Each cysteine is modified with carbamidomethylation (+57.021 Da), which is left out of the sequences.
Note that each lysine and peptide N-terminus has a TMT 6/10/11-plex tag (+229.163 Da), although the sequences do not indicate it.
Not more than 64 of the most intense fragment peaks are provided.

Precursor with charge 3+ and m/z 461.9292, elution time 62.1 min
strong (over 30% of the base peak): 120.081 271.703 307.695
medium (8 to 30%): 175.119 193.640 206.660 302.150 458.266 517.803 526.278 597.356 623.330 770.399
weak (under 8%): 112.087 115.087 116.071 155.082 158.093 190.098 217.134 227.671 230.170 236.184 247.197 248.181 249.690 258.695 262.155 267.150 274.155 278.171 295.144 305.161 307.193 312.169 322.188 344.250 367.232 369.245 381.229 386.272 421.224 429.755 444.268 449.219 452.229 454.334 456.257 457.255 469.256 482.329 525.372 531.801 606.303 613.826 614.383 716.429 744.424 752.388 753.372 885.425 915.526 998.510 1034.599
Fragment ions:
- 175.119: y1
- 322.188: y2
- 469.256: y3
- 526.278: y4
- 623.330: y5
- 312.169: y5++
- 770.399: y6
- 885.425: y7
- 998.510: y8
- 386.272: b1
- 193.640: b1++
- 614.383: b3
- 307.695: b3++
- 381.229: b4++
- 429.755: b5++
- 915.526: b6
- 458.266: b6++
- 531.801: b7++
- 158.093: y1-NH3
- 305.161: y2-NH3
- 452.229: y3-NH3
- 606.303: y5-NH3
- 753.372: y6-NH3
- 482.329: b2-NH3
- 597.356: b3-NH3
- 744.424: b4-NH3
- 456.257: precursor-NH3+++
- 155.082: internal-PG
- 267.150: internal-FF-CO
- 295.144: internal-FF
- 302.150: internal-FPG
- 449.219: internal-FPGF
- 112.087: immonium R-NH3
- 120.081: immonium F
- 230.170: intact tag
Suggested sequence: RIDFPGFFR - 0.99
Modified residues: only the fixed ones | Monoisotopic mass: 1382.7662 Da | Precursor mass error: -0.3 ppm | Backbone bonds with an ion: 8 of 8 | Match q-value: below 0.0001 | Species: Synechococcus elongatus | Order not fixed by the main ion series: none

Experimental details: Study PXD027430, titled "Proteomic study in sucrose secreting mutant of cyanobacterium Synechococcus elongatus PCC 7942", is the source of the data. Source species: Synechococcus elongatus PCC 7942 = FACHB-805. Proteomic analysis of a Synechococcus elongatus PCC 7942 strain engineered for inducible sucrose secretion, to see how sucrose export changes the proteome. Samples were TMT-labelled and pooled, so the single run holds several conditions mixed together. Protein pellets digested with trypsin in ammonium bicarbonate/trifluoroethanol after TCEP/iodoacetamide; C18 StageTip cleanup; TMT labelling, pooled, SepPak cleanup; nanoLC C18 125 min gradient; Q Exactive HF-X, top-10 HCD. Recorded for this sample: strain: PCC 7942. Proteins were digested with trypsin.